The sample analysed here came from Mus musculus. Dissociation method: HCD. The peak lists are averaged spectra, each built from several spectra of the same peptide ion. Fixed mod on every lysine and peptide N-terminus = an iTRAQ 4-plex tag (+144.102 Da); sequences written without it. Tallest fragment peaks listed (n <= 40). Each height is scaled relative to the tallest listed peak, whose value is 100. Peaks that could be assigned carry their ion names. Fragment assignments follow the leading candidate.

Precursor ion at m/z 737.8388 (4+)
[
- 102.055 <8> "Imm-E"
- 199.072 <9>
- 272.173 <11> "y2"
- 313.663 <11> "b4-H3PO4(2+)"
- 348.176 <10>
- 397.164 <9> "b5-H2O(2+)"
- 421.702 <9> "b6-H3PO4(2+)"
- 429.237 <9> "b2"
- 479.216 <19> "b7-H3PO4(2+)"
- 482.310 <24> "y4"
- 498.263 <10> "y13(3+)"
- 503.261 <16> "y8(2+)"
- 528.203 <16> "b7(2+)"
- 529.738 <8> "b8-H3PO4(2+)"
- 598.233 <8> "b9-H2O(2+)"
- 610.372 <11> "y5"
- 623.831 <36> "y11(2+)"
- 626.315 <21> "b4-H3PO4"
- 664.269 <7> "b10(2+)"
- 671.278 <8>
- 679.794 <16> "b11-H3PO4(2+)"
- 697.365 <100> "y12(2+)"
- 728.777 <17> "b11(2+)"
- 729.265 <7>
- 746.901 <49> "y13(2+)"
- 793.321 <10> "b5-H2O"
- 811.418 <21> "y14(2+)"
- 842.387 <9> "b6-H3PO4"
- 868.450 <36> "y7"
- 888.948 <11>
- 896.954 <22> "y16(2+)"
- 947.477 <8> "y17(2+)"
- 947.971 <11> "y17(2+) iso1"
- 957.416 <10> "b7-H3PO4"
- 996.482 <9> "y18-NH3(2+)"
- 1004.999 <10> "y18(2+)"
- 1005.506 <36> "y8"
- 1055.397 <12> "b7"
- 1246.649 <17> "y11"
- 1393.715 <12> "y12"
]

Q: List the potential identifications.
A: HFS[Phospho]QSEDTGNEVFGALHEEQPLPR (confidence 90%) / HFSQS[Phospho]EDTGNEVFGALHEEQPLPR (confidence 5%)
The peaks do not settle the modification site.